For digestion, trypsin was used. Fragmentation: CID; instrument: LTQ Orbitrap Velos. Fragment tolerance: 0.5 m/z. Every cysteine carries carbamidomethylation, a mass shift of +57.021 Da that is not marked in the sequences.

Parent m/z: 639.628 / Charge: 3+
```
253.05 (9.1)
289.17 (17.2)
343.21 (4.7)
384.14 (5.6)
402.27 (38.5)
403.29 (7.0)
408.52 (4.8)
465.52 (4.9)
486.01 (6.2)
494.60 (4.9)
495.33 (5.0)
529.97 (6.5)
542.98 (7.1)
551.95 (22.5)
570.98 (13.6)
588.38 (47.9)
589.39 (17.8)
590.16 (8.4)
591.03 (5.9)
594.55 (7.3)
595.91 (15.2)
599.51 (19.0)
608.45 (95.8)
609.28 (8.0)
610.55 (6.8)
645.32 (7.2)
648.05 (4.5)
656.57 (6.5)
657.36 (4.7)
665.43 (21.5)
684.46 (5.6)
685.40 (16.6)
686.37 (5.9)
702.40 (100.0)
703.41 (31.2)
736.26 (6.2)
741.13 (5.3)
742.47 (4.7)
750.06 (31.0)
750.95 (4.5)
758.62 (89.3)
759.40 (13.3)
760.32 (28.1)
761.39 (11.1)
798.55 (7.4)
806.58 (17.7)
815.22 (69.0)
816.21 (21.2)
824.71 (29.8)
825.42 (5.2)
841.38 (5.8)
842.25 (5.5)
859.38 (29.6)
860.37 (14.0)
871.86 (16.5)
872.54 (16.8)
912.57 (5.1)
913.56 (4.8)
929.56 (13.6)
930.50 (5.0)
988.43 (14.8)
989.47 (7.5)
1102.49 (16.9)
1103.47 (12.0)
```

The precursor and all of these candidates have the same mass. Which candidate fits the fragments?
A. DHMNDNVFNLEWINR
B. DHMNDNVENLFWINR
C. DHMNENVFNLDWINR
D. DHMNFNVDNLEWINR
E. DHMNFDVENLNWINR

DHMNFDVENLNWINR, option E. Compare the matched b and y ions: 10 for A, 10 for B, 16 for C, 12 for D and 22 for E.

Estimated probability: 0.99
Fragment annotation: y2 +NR 289.17, y3 +I 402.27, y4 +W 588.38, y5 +N 702.40, y7 +NL 929.56, y7 2+ 465.52, y8 2+ +E 529.97, b2 +DH 253.05, b3 +M 384.14, b5 +NF 645.32, b6 +D 760.32, b7 +V 859.38, b8 +E 988.43, b9 +N 1102.49, b9 2+ 551.95, b10 2+ +L 608.45, b11 2+ +N 665.43, b12 2+ +W 758.62, b13 2+ +I 815.22, b14 2+ +N 871.86, y5-H2O 684.46, y5-NH3 685.40, y6-NH3 798.55, b7-H2O 841.38, b10-H2O 2+ 599.51, y3 iso1 403.29, y4 iso1 589.39, y5-NH3 iso1 686.37, y5 iso1 703.41, b6 iso1 761.39, b7 iso1 860.37, y7 iso1 930.50, b8 iso1 989.47, b9 iso1 1103.47